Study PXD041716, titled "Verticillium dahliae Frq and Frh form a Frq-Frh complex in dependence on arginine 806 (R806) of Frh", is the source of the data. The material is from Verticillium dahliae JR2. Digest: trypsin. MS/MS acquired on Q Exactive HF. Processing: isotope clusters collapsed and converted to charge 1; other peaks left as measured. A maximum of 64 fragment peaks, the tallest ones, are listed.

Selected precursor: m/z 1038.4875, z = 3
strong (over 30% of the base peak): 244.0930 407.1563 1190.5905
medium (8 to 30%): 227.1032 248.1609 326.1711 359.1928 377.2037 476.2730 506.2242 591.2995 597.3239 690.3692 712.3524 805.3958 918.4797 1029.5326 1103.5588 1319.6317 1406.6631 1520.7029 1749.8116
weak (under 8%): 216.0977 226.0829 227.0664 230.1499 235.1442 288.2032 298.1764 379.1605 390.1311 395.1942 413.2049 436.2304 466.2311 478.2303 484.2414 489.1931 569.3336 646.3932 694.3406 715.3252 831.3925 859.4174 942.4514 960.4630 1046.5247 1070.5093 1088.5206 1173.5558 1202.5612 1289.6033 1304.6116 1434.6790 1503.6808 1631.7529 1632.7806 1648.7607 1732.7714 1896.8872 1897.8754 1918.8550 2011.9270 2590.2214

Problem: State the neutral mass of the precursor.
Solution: That works out to 3112.441 Da: (m/z − 1.00728) × 3.

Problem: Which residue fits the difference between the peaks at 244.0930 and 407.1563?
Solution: gap=163.0633; residue=tyrosine (Y); residue mass=163.0633

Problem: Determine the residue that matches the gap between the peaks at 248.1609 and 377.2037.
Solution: Spacing 129.0428 -> glutamate (E), residue mass 129.0426.

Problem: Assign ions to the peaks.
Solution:
* 216.0977 = a2
* 226.0829 = b2-18
* 227.0664 = b2-17
* 227.1032 = internal PE
* 230.1499 = y2-18
* 244.0930 = b2
* 248.1609 = y2
* 326.1711 = internal VPE
* 359.1928 = y3-18
* 377.2037 = y3
* 379.1605 = a3
* 390.1311 = b3-17
* 407.1563 = b3
* 413.2049 = internal PEVS
* 476.2730 = y4
* 478.2303 = a4
* 484.2414 = internal PEVSA
* 489.1931 = b4-17
* 506.2242 = b4
* 591.2995 = y5
* 597.3239 = internal PEVSAL
* 690.3692 = y6
* 805.3958 = y7
* 831.3925 = b7
* 918.4797 = y8
* 1103.5588 = y10
* 1173.5558 = y11-17
* 1190.5905 = y11
* 1304.6116 = y24^2
* 1319.6317 = y12
* 1406.6631 = y13
* 1503.6808 = y14-17
* 1520.7029 = y14
* 1631.7529 = y15-17
* 1648.7607 = y15
* 1732.7714 = y16-17
* 1749.8116 = y16
* 1896.8872 = y17
* 1897.8754 = y17 M+1
* 2011.9270 = y18
* 2590.2214 = y24-18

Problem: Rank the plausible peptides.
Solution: DQYVPEVSALDFTQNSESGQLDVDVETK, probability 99%

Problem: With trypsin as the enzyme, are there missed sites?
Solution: Missed sites: 0.

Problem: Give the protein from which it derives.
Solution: 40S ribosomal protein S17 (BJF96_g8573, A0A2J8BTM0), residues 82 to 109.

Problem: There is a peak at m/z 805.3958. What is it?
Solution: Ion: y7. m/z: 805.3958. Corresponds to the last 7 residues (DVDVETK), charge 1+.